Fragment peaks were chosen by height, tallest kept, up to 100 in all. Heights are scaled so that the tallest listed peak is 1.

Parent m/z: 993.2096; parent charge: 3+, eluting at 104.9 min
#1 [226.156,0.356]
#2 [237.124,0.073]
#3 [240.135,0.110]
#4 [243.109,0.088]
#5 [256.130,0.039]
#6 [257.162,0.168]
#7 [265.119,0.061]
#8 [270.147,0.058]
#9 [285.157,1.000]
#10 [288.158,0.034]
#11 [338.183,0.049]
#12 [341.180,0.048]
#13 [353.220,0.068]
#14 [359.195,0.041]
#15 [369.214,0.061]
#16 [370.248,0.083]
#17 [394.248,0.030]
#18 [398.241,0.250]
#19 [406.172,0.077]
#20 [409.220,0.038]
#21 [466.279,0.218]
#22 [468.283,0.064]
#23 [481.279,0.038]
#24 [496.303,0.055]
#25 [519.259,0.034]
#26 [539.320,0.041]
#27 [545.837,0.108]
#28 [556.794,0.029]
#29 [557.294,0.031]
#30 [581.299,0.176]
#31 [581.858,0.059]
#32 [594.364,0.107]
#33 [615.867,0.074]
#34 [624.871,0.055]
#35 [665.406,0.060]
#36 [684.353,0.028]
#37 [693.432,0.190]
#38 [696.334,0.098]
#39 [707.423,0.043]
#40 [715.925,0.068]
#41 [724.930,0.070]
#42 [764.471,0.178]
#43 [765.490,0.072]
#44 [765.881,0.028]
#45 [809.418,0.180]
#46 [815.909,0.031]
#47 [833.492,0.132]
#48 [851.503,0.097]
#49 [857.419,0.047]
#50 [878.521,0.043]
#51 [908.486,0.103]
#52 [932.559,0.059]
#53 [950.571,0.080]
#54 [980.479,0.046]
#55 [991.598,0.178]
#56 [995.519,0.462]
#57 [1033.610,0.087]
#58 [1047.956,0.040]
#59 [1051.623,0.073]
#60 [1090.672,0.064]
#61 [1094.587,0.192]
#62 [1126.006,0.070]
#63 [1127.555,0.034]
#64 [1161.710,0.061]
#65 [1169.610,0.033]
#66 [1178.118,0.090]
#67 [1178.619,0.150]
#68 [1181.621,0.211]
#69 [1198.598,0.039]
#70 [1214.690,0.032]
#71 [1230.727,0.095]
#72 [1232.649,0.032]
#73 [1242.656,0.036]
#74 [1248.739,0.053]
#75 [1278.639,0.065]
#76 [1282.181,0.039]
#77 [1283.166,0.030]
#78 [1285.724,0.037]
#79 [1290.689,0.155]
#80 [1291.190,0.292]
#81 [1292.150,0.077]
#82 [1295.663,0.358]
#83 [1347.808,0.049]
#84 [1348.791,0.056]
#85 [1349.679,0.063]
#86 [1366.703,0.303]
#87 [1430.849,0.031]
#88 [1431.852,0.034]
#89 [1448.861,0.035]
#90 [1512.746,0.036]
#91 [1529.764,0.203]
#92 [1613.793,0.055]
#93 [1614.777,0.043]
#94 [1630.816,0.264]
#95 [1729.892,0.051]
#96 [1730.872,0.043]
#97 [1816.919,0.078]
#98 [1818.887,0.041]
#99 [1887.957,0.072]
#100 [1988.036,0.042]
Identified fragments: 285.16 -> b3 | 995.52 -> y8 | 1295.66 -> y11 | 226.16 -> int PK | 1366.70 -> y12 | 1291.19 -> y24 2+ 13C | 1630.82 -> y14 | 398.24 -> b4 | 466.28 -> y3 | 1181.62 -> y10 | 1529.76 -> y13 | 1094.59 -> y9 | 809.42 -> y6 | 991.60 -> b10 | 257.16 -> a3 | 1290.69 -> y24 2+ | 1178.62 -> y22 2+ 13C | 545.84 -> b11 2+ | 594.36 -> int PKPASL | 908.49 -> y7 | 696.33 -> y5 | 1230.73 -> b13-H2O | 1178.12 -> y22 2+ | 370.25 -> a4 | 1816.92 -> y16 | 615.87 -> b13-H2O 2+ | 237.12 -> int TY-CO | 1887.96 -> y17 | 724.93 -> b15 2+ | 715.93 -> b15-H2O 2+ | 1278.64 -> y11-NH3 | 1090.67 -> b11 | 468.28 -> int PASLV | 1349.68 -> y12-NH3 | 369.21 -> int PASL | 265.12 -> int TY | 1161.71 -> b12 | 665.41 -> b14-H2O 2+ | 270.15 -> int SVT-H2O | 624.87 -> b13 2+ | 496.30 -> b10 2+ | 1613.79 -> y14-NH3 | 1248.74 -> b13 | 1729.89 -> y15 | 338.18 -> y2 | 1347.81 -> b14 | 878.52 -> b9 | 539.32 -> int PASLVA | 359.20 -> int ASVT | 1282.18 -> y24-NH3 2+ | 256.13 -> int PAS | 481.28 -> int PKPAS | 1512.75 -> y13-NH3 | 1448.86 -> b15 | 288.16 -> int SVT | 1431.85 -> b15-H2O 13C | 1169.61 -> y22-NH3 2+ | 815.91 -> y14 2+ | 1430.85 -> b15-H2O | 394.25 -> int PKPA
Best hit: GNLIPKPASLVASVTYANSVSVLDDKYR
Assignment confidence: firm
Modified residues: none
Chemical formula: C133H217N35O42
Monoisotopic mass: 2976.5920 Da
Intensity explained: 74%
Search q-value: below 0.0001
Precursor neutral mass: 2976.607 Da
Order not shown by the fragments: G1-L3, P5-K6, P7-S9, Y27-R28

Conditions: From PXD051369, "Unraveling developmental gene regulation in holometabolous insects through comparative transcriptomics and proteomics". The sample comes from Bombyx mori. Cryo-milled whole animals lysed in LDS/DTT, short NuPAGE gel run, in-gel trypsin digestion, C18 StageTips; 50 cm C18 nanoLC, Orbitrap Exploris 480, positive mode, top-20 DDA; MaxQuant LFQ. Cleaved with trypsin. Precursors were fragmented using HCD; instrument: Orbitrap Exploris 480.